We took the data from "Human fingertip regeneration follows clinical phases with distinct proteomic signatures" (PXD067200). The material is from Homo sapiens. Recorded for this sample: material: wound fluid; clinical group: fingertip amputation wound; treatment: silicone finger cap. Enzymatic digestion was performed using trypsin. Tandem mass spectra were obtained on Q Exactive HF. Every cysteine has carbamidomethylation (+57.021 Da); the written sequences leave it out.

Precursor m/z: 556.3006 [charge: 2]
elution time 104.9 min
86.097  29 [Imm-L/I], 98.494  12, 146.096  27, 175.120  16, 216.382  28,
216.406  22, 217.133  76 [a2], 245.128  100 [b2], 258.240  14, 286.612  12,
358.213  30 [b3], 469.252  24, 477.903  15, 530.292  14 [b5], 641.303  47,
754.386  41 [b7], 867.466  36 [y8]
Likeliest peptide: IMITASHNPK
Match confidence: 60%
Precursor neutral mass: 1110.587 Da